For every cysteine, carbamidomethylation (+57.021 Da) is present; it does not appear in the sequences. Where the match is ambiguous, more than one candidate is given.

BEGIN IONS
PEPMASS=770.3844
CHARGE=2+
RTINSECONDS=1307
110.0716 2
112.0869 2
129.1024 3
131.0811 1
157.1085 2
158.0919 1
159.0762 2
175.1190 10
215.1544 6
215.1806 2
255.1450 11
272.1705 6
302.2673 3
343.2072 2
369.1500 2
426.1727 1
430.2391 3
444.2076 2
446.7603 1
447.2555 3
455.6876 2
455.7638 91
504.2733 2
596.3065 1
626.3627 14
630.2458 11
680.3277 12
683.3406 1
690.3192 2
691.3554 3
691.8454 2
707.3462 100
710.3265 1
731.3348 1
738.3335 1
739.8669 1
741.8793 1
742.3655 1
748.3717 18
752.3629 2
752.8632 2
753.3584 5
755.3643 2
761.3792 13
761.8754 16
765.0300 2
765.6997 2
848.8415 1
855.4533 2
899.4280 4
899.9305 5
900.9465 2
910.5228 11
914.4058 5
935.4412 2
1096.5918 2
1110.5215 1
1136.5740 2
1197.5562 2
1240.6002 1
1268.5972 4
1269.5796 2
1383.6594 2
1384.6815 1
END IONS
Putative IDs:
1) TGGGGGGADQRPVSAPR 99%
Monoisotopic mass: 1538.7550 Da | Precursor mass error: -0.5 ppm | Matched intensity: 53% | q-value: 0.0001 | Source protein: Casein kinase I (CK, D7FMN1) | Residues: 406-422 | Species: Ectocarpus siliculosus | Measured neutral mass: 1538.754 Da | Residues the ladder does not order: T1-G2, A8-D9, Q10-R11, P12-V13
Fragment matches: 175.1190 (y1) | 272.1705 (y2) | 343.2072 (y3) | 430.2391 (y4) | 626.3627 (y6) | 910.5228 (y8) | 455.7638 (y8^2+) | 1096.5918 (y10) | 691.3554 (y15^2+) | 159.0762 (b2) | 630.2458 (b9) | 914.4058 (b11) | 1110.5215 (b13) | 1197.5562 (b14) | 1268.5972 (b15) | 157.1085 (y1-H2O) | 158.0919 (y1-NH3) | 255.1450 (y2-NH3) | 446.7603 (y8-H2O^2+) | 447.2555 (y8-NH3^2+) | 504.2733 (y9-H2O^2+) | 1136.5740 (y11-NH3) | 369.1500 (b6-H2O) | 426.1727 (b7-H2O) | 131.0811 (a2) | 1240.6002 (a15) | 761.3792 (parent-H2O^2+) | 761.8754 (parent-NH3^2+) | 112.0869 (R-NH3 immonium)

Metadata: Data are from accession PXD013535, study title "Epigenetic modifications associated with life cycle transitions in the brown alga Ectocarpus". Organism of origin: Ectocarpus siliculosus. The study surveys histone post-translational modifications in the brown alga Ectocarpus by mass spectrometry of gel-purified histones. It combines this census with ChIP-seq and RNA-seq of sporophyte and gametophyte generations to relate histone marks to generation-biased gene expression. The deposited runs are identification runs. The sample: strain: Ec32; material: histones from isolated nuclei; extract: acid-extracted histones, SDS-PAGE gel band, protease digest. Peptides were generated by digestion with trypsin. Spectra from Q Exactive HF-X, fragmentation method HCD.